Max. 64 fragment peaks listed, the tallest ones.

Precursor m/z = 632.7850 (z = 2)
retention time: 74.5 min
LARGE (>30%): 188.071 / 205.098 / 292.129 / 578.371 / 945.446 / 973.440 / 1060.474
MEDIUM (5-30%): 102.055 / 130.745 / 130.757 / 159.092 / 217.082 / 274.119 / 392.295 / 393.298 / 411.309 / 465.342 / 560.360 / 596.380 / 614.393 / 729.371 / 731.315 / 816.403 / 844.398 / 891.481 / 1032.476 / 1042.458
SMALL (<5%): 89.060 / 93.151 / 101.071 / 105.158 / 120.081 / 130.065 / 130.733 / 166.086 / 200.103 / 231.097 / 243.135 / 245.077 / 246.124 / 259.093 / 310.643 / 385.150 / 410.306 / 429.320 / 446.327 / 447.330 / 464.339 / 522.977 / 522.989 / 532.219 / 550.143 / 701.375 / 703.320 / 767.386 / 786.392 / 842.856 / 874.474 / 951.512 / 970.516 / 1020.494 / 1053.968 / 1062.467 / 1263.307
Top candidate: DEMRAQLESW (prob. 0.99)
Elemental formula: C53H81N15O19S | Calculated monoisotopic mass: 1263.5554 Da | Bonds covered: 6 of 9 | Protein match: 2'-5'-oligoadenylate synthase 3 (OAS3, Q9Y6K5) | Location: 498-507 | Species: Homo sapiens
Assignments: b8 at 973.440; y2 at 292.129; y1 at 205.098; b9 at 1060.474; a8 at 945.446; b7 at 844.398; b6 at 731.315; a7 at 816.403; a9 at 1032.476; immonium W at 159.092; immonium E at 102.055; y2-H2O at 274.119; a2 at 217.082; b9-H2O at 1042.458; immonium Q at 101.071; b4 at 532.219; b2 at 245.077; y8 at 1020.494; internal LE at 243.135; a6 at 703.320; internal AQ at 200.103

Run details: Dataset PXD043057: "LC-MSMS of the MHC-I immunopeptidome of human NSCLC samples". This sample is of Homo sapiens origin. Recorded for this sample: material: lung tumor tissue; clinical group: non-small cell lung carcinoma; extract: MHC class I immunoprecipitation (W6/32), eluted peptides. The peptides went into the measurement without being digested by a protease. For these measurements the instrument was orbitrap.